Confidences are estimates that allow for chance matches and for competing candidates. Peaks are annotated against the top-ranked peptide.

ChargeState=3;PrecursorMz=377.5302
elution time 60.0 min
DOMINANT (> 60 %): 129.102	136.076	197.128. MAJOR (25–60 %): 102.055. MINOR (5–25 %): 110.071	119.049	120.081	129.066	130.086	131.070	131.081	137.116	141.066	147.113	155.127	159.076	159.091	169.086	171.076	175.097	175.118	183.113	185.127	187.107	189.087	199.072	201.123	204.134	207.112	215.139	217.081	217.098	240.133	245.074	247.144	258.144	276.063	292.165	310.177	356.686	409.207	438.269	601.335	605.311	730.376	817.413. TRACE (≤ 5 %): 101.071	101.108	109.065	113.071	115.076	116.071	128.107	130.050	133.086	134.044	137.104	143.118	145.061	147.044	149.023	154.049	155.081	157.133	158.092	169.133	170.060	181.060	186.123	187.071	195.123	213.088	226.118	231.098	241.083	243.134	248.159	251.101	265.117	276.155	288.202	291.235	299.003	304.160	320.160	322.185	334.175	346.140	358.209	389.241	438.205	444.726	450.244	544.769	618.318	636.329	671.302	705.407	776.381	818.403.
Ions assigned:
y1	147.113
y2	310.177
y3	438.269
y4	601.335
y5	730.376
y6	817.413
y6 2+	409.207
y7 2+	444.726
b2	243.134
y1-H2O	129.102
y1-NH3	130.086
y2-H2O	292.165
y5-H2O 2+	356.686
a1	102.055
a2	215.139
imm. K	101.108
imm. Y	136.076
Interpretation: EIASEYKYK (prob. 0.99)
Formula: C52H79N11O17 | Theoretical neutral mass: 1129.5655 Da | Precursor mass error: +2.9 ppm | Matched intensity: 42% | Backbone bonds with an ion: 7 of 8 | Protein: Nebulin (NEB, P20929) | Residues the ladder does not order: E1-I2

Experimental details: The sample is from Homo sapiens. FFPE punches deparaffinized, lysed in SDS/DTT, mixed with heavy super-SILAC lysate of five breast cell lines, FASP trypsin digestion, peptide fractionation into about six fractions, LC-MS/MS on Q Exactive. Protein cleavage by trypsin. Peptide fragmentation: HCD.